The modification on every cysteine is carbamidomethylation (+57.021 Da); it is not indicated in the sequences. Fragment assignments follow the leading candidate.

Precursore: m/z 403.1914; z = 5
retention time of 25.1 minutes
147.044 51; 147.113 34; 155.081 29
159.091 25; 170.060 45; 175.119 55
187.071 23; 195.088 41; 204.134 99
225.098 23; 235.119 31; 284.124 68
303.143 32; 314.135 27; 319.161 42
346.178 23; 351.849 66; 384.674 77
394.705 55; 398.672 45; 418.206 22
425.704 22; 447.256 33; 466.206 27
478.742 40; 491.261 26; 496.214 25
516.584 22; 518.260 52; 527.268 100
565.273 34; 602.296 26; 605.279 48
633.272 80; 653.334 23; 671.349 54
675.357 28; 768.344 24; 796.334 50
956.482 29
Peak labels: 147.113: y1; 204.134: y2; 319.161: y3; 447.256: y4; 671.349: y6; 956.482: y9; 478.742: y9 2+; 527.268: y10 2+; 351.849: y10 3+; 516.584: y14 3+; 796.334: b7; 398.672: b7 2+; 653.334: y6-H2O; 518.260: y10-H2O 2+; 768.344: a7; 155.081: internal PG; 187.071: internal GE; 195.088: internal HG; 225.098: internal SH; 284.124: internal PGE
Interpretation: YDSVHGHYPGEVSHKDGK (confidence 99%)
Molecular formula: C88H126N26O29 | Error: +1.1 ppm | Matched intensity: 54% | Bond coverage: 9 of 17 | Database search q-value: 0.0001 | Species: Toxoplasma gondii | Measured neutral mass: 2010.921 Da

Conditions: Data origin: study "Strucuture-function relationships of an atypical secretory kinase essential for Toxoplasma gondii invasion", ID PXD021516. Taxon: Toxoplasma gondii GT1. Toxoplasma gondii tachyzoites with the rhoptry kinase RON13 knocked down were compared with parental parasites. RON4 was immunoprecipitated and analysed by mass spectrometry to study the RON complex. The study aims to show how RON13 affects phosphorylation and invasion. Proteins were cut into peptides with trypsin. Which instrument? Q Exactive Plus.